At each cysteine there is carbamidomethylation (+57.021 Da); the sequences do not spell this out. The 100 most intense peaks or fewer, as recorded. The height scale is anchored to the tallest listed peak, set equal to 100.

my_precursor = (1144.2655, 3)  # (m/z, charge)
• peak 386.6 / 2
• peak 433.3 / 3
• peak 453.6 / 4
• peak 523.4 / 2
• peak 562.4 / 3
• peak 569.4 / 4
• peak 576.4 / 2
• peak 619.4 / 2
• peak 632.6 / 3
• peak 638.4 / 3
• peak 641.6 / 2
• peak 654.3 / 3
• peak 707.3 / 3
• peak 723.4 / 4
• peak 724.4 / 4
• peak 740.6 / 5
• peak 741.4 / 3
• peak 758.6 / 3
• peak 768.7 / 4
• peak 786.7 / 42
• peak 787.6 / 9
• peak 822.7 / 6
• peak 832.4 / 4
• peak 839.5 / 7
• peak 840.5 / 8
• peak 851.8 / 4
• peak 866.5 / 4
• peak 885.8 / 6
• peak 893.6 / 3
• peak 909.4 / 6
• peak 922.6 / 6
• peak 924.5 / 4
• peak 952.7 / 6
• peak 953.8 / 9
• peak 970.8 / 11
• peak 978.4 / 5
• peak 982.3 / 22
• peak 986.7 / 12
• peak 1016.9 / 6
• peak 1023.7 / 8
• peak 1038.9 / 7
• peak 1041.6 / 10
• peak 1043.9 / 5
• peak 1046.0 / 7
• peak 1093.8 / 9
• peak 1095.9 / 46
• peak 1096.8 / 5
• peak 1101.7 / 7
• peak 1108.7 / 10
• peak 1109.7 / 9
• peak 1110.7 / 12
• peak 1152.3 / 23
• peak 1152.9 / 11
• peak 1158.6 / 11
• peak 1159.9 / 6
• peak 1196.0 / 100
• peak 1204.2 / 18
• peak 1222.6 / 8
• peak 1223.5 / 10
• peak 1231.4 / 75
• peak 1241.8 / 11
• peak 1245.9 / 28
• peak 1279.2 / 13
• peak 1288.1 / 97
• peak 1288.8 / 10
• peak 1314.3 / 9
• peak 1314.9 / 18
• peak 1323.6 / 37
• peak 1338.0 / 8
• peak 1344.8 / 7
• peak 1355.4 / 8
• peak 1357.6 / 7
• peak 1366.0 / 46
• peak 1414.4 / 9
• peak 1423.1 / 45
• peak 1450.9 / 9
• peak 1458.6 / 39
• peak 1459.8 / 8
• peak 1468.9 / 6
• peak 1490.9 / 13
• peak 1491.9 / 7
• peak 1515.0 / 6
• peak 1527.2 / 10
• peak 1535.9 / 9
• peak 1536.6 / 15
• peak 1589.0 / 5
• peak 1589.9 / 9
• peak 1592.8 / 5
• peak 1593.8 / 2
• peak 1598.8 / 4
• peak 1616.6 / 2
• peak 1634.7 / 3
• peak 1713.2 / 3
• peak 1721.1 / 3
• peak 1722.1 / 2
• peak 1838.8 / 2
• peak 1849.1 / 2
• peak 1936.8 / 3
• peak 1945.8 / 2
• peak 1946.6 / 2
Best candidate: unassigned

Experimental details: organism=Homo sapiens. The sample: strain: MDA-MB-231; material: cells; extract: avidin pulldown of biotinylated proteins. The protease here was trypsin. Instrument of acquisition: LTQ Orbitrap Velos. MS2 resolution: low (0.5 m/z tolerance).